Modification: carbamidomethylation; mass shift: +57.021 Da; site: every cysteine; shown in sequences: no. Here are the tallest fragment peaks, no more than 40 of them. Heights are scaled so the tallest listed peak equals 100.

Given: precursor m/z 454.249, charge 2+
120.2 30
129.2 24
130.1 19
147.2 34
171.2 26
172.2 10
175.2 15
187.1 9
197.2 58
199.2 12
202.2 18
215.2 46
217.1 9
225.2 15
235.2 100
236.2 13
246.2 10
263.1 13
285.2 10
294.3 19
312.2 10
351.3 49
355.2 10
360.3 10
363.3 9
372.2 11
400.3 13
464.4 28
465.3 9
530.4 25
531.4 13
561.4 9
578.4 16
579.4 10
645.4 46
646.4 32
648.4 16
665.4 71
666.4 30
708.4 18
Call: ELSNLGFK [99%]
Elemental formula: C41H66N10O13
Calculated monoisotopic mass: 906.4811 Da
Backbone bonds with an ion: 6 of 7
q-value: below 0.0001
Fragment assignments:
147.2: y_1
294.3: y_2
351.3: y_3
464.4: y_4
578.4: y_5
665.4: y_6
129.2: y_1-H2O
561.4: y_5-NH3
648.4: y_6-NH3
225.2: b_2-H2O
312.2: b_3-H2O
215.2: a_2
120.2: immonium F
465.3: y_4 M+1
666.4: y_6 M+1

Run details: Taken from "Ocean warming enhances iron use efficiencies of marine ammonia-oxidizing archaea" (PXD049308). Sample species: Nitrosopumilus maritimus SCM1. The proteins underwent trypsin digestion. What were the spectra measured on? Orbitrap Fusion. Fragment masses are of low resolution, good to about 0.5 m/z.